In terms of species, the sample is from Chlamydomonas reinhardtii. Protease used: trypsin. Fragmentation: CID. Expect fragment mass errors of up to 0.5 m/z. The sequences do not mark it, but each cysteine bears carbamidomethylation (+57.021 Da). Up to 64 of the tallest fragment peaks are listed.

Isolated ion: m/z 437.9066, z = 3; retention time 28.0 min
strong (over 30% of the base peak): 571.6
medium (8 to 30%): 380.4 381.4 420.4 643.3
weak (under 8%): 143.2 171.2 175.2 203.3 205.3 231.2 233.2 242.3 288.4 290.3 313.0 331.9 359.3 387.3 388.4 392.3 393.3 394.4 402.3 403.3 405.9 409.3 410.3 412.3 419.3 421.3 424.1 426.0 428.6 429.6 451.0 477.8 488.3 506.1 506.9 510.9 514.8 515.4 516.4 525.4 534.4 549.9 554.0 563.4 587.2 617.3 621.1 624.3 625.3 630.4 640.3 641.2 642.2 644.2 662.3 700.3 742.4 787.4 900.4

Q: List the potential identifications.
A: AVLQIYPENHK
Conf.: 99%

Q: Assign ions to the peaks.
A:
b2 171.2
y3-H2O 380.4
b5 525.4
y9^2+ 571.6
y10^2+ 621.1
y5 624.3
y5 isotope 625.3